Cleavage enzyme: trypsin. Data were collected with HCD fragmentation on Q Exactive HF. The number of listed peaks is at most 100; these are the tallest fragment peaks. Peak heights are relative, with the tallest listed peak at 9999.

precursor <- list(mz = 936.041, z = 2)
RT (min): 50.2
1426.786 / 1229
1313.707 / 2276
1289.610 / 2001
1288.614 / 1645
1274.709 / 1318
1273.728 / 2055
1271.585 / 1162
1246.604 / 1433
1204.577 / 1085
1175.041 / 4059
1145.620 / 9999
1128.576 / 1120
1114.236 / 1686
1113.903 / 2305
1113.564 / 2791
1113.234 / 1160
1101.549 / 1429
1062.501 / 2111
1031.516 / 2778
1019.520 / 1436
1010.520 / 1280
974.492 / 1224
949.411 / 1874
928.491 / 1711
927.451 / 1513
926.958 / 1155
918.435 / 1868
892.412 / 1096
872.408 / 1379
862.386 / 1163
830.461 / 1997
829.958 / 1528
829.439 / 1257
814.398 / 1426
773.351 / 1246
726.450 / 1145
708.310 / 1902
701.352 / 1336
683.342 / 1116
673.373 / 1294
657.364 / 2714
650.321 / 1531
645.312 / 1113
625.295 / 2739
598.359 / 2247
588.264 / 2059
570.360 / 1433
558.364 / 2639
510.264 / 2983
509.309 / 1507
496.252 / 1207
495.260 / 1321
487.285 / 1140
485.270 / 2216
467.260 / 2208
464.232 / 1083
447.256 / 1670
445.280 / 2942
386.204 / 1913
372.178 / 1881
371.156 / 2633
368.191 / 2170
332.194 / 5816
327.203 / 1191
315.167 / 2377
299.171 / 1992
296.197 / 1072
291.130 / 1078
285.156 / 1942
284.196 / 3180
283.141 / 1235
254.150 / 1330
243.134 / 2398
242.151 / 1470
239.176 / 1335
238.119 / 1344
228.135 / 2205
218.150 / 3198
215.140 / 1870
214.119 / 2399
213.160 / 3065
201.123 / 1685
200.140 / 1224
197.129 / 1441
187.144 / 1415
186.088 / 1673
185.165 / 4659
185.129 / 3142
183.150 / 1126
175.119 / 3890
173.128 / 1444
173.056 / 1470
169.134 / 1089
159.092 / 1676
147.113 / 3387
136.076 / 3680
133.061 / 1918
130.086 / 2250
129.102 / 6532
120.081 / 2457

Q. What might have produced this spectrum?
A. LVGGASLKPEFVDIINAK
Confidence in the match: 99%

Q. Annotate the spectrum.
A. 147.113: y_1, 218.150: y_2, 332.194: y_3, 445.280: y_4, 558.364: y_5, 1145.620: y_10, 1273.728: y_11, 829.958: y_16(2+), 213.160: b_2, 327.203: b_4, 485.270: b_6, 598.359: b_7, 726.450: b_8, 1313.707: b_13, 657.364: b_13(2+), 1426.786: b_14, 129.102: y_1-18, 130.086: y_1-17, 200.140: y_2-18, 201.123: y_2-17, 315.167: y_3-17, 1128.576: y_10-17, 467.260: b_6-18, 185.165: a_2, 570.360: a_7, 186.088: internal-GGA, 214.119: internal-VGG, 285.156: internal-VGGA, 299.171: internal-INA, 588.264: internal-PEFVD, 701.352: internal-PEFVDI, 120.081: immonium F, 830.461: y_16(2+)+i

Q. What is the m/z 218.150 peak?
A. The ion y_2 accounts for m/z 218.150: the last 2 residues (AK), charge 1+.